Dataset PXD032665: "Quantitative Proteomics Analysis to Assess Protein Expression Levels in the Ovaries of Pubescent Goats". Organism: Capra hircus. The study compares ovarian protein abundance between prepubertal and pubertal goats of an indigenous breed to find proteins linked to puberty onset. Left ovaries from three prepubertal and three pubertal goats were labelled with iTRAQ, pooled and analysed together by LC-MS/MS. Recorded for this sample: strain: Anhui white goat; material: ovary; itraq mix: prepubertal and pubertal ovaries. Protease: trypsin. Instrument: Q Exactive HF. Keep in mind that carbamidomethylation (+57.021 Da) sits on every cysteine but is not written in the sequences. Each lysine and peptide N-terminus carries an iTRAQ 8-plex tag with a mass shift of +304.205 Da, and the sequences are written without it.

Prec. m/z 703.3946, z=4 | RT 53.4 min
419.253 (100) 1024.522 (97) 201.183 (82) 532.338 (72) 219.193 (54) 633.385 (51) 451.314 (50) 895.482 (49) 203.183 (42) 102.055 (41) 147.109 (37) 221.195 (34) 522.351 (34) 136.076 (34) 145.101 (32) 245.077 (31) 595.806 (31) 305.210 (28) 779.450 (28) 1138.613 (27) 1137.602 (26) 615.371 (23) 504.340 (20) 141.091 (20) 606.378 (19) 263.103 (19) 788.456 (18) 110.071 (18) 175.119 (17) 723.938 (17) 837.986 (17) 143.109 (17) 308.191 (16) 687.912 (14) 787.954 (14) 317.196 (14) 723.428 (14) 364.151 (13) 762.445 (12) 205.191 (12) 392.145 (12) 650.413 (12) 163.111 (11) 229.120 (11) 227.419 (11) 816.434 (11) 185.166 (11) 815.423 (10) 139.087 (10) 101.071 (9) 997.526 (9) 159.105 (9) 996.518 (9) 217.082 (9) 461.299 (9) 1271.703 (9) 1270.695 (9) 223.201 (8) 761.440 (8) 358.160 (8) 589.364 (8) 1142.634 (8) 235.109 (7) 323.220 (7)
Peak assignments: 101.071: imm(Q), 102.055: imm(E), 136.076: imm(Y), 217.082: internal DE-CO, 235.109: internal AY, 245.077: internal DE, 263.103: internal FD, 305.210: tag ion, 317.196: y3-NH3^2, 358.160: internal DEL, 364.151: internal TFD, 392.145: internal FDE, 419.253: b1, 451.314: y1, 504.340: a2, 522.351: y2, 532.338: b2, 606.378: y5^2, 615.371: b3-H2O, 633.385: b3, 650.413: y3, 687.912: y6^2, 723.428: y7^2, 761.440: y4-H2O, 762.445: b4-H2O, 779.450: y4, 787.954: y8^2, 788.456: y8^2 M+1, 895.482: b5, 1024.522: b6, 1137.602: b7, 1138.613: b7 M+1
Proposed peptide: NITFDELVEAYKEQAK
Posterior probability: 0.99
Not ruled out: nothing close
Formula: C106[13C]21H204N29[15N]3O38; Precursor error: -4.9 ppm; Intensity explained: 60%; Backbone bonds with an ion: 14 of 15; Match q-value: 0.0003; Measured neutral mass: 2809.549 Da; Residues the ladder does not order: F4-D5